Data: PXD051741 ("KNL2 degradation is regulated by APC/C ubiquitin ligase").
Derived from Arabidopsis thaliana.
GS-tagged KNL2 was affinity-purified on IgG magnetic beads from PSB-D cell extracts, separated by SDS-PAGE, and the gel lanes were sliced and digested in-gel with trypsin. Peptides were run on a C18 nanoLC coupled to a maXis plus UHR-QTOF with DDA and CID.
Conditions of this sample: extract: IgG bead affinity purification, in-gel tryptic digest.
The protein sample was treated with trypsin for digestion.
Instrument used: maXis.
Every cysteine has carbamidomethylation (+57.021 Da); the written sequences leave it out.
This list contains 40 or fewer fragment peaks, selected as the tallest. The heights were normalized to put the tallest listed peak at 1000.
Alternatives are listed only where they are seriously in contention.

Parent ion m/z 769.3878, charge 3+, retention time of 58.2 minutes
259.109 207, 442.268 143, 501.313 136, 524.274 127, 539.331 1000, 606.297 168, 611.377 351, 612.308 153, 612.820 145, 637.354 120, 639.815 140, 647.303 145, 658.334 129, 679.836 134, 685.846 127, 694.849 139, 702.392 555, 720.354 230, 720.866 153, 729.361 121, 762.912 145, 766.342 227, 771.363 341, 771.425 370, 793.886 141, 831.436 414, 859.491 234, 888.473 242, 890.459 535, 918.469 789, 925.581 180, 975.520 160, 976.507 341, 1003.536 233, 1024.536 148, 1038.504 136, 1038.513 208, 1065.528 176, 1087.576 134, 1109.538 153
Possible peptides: {"[+26.0157]-MTPTKPMVVETFSEYPPLGR": 0.35}
Ion assignments:
259.109: b2
524.274: y9-H2O^2
539.331: y5
612.308: b11-H2O^2
685.846: b12-H2O^2
694.849: b12^2
702.392: y6
729.361: b13-H2O^2
793.886: b14-H2O^2
831.436: y7
918.469: y8
1024.536: y18^2
1065.528: y9